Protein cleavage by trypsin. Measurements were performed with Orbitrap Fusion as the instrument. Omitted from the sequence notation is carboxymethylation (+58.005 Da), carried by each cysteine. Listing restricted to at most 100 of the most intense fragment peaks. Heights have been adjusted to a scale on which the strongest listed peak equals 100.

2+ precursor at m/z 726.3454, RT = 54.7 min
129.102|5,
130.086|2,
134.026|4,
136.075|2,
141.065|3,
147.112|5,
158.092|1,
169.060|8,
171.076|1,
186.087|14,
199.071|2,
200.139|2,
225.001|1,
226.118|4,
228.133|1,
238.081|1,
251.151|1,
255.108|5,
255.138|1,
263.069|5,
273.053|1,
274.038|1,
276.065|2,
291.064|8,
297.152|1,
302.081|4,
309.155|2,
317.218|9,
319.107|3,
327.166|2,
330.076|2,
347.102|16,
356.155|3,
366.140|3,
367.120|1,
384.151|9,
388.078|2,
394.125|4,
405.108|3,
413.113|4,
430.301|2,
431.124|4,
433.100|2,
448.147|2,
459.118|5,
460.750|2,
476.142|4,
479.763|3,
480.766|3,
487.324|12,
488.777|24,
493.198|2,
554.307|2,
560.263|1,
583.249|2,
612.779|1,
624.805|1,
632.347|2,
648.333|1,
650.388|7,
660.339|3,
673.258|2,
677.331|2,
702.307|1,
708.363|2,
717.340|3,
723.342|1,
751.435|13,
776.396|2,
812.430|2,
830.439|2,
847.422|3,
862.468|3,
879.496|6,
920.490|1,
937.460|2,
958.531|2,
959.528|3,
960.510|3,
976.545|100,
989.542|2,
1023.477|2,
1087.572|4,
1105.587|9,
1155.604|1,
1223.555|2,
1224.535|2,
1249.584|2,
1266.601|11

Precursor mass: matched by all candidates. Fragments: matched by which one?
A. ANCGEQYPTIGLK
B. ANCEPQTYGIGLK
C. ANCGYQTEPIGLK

B
Matched b and y ions stand at 7 for A, 14 for B and 7 for C.

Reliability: 99%
Fragment assignments: y1 at 147.112 | y3 at 317.218 | y4 at 430.301 | y5 at 487.324 | y6 at 650.388 | y7 at 751.435 | y8 at 879.496 | y9 at 976.545 | y9 2+ at 488.777 | y10 at 1105.587 | y11 at 1266.601 | b2 at 186.087 | b3 at 347.102 | b4 at 476.142 | y1-H2O at 129.102 | y1-NH3 at 130.086 | y8-NH3 at 862.468 | y9-H2O at 958.531 | y10-H2O at 1087.572 | y11-NH3 at 1249.584 | y11-H2O 2+ at 624.805 | b2-NH3 at 169.060 | b3-NH3 at 330.076 | b4-NH3 at 459.118 | a2 at 158.092 | a3 at 319.107 | a4 at 448.147 | precursor-H2O 2+ at 717.340 | internal PQ at 226.118 | internal GIG at 228.133 | internal CE-CO at 263.069 | internal CE-H2O at 273.053 | internal NC at 276.065 | internal CE at 291.064 | internal PQT-H2O at 309.155 | internal PQT at 327.166 | internal NCE at 405.108 | internal PQTYGI at 660.339 | immonium Y at 136.075 | y9-H2O isotope at 959.528